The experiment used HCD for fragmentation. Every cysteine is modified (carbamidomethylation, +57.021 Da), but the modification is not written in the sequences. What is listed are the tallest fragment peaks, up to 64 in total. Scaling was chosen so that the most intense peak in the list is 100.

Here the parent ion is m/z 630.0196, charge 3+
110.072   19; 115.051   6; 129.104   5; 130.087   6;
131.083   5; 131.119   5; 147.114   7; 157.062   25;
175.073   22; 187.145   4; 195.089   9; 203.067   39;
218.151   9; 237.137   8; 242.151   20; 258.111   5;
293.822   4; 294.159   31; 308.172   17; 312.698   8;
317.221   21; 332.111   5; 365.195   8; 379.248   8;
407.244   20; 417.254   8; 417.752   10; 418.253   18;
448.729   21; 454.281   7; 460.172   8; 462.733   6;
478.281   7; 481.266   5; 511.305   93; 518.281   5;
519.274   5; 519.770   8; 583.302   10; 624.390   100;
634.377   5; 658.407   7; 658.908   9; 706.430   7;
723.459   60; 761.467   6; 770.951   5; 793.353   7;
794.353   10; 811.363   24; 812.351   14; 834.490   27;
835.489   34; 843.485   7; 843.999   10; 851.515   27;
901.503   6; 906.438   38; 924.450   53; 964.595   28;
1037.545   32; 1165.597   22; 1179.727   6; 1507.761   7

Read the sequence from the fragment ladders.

Precursor m/z = 630.0196, charge = 3+, neutral mass = 1887.037 Da.

y ions: C-terminus first, starting mass water plus a proton (19.018):
y1 147.114: +128.096 = K
y2 218.151: +71.037 = A
y3 317.221: +99.070 = V
y4 454.281: +137.060 = H
y5 511.305: +57.024 = G
y6 624.390: +113.085 = L/I
y7 723.459: +99.069 = V
y8 851.515: +128.056 = Q
y9 964.595: +113.080 = L/I
Between the last y ion and the whole peptide (MH+): 923.45 = an unresolved gap

b ions read from the N-terminal end; the starting point is a proton (1.007):
b2 203.067: +202.060 = perhaps A + M, or D + S (order unknown)
b3 332.111: +129.044 = E
b4 460.172: +128.061 = Q
b ion 811.363: +351.191 = an unresolved gap
b ion 924.450: +113.087 = L/I
b ion 1037.545: +113.095 = L/I
b ion 1165.597: +128.052 = Q

The steps fix (202.060 Da)EQ(351.191 Da)LLQVLGHVAK, where a mass stands for residues that they leave open. I and L are not distinguished.

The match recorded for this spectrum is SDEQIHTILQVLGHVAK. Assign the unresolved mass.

- SD: calculated 202.059, observed 202.060
- IHT: calculated 351.191, observed 351.191
Calculated mass 1887.021 Da; observed 1887.037 Da.

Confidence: 99%
Assigned peaks: 110.072 imm(H) | 129.104 y1-H2O | 130.087 y1-NH3 | 147.114 y1 | 175.073 a2 | 195.089 GH internal | 203.067 b2 | 218.151 y2 | 237.137 HV internal | 242.151 QI internal | 258.111 EQ internal | 294.159 GHV internal | 308.172 LGH internal | 312.698 y6++ | 317.221 y3 | 332.111 b3 | 365.195 GHVA internal | 407.244 VLGH internal | 417.752 y8-NH3++ | 454.281 y4 | 460.172 b4 | 462.733 b8++ | 511.305 y5 | 519.274 b9++ | 583.302 b10++ | 624.390 y6 | 658.407 y12++ | 658.908 y12++ M+1 | 706.430 y7-NH3 | 723.459 y7 | 793.353 b7-H2O | 811.363 b7 | 834.490 y8-NH3 | 843.485 y15++ | 851.515 y8 | 906.438 b8-H2O | 924.450 b8 | 964.595 y9 | 1037.545 b9 | 1165.597 b10